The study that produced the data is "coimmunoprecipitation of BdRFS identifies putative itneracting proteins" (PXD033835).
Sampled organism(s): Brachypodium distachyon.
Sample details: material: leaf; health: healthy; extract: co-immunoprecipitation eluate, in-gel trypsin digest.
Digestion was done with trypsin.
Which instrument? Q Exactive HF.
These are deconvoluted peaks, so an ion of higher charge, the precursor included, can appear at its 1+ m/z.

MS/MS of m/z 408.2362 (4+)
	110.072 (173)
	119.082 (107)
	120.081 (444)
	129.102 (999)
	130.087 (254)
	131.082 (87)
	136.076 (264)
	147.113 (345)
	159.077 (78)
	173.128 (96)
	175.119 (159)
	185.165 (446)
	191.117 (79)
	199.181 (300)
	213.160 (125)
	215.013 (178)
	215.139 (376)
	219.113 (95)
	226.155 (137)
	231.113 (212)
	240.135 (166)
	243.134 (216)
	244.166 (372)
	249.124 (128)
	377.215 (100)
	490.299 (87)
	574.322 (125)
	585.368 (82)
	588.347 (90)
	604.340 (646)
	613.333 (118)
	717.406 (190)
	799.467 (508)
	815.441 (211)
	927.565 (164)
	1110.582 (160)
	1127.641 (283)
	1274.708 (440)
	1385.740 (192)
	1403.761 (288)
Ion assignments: y1+ = 147.113 | y7+ = 799.467 | y8+ = 927.565 | y10+ = 1127.641 | y11+ = 1274.708 | y12+ = 1403.761 | b5+ = 574.322 | y1-H2O+ = 129.102 | y1-NH3+ = 130.087 | y12-H2O+ = 1385.740 | b11-NH3++ = 613.333 | a2+ = 199.181 | imm. F = 120.081
Putative IDs:
1. IIEFAEKPKGEQLK, probability 0.99
Molecular formula: C75H124N18O22; Precursor error: +1.2 ppm; Explained intensity: 47%; Bonds covered: 7 of 13; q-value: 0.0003; Taxon: Brachypodium distachyon; Order not fixed by the main ion series: P8-L13